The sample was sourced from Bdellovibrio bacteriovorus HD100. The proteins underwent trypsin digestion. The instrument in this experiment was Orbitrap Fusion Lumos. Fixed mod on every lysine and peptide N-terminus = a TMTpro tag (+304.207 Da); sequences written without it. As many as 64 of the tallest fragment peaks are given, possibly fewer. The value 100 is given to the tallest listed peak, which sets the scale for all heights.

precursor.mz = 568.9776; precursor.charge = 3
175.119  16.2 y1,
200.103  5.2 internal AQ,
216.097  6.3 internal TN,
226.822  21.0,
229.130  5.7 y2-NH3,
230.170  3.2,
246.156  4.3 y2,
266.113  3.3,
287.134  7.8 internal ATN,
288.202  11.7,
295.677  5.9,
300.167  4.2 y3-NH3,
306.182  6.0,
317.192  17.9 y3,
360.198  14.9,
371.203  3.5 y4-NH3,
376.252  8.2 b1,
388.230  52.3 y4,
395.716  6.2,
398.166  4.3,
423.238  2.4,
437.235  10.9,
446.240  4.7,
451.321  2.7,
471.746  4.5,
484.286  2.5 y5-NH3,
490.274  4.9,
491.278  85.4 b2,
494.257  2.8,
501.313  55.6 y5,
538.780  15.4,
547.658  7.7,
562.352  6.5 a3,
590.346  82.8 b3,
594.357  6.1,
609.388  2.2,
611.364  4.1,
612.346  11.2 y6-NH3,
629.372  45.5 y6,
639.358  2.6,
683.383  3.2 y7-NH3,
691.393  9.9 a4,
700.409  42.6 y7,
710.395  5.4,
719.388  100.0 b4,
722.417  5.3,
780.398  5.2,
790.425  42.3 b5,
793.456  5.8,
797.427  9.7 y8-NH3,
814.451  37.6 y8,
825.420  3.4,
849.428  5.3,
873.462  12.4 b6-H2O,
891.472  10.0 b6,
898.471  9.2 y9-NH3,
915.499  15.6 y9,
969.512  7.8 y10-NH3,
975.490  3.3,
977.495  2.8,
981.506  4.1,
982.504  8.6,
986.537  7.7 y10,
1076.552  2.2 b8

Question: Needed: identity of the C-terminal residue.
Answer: The residue is arginine (R).

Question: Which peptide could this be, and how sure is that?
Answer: ADVEATNAQLAAAR [99%]

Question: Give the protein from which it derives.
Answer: Putative outer membrane protein (Bd3059, Q6MIT9), residues 324 to 337.

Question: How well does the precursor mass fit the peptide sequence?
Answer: Using the theoretical m/z of 568.9782, one obtains an error of -1.0 ppm.

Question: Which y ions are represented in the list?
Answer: y1, y2, y3, y4, y5, y6, y7, y8, y9 and y10.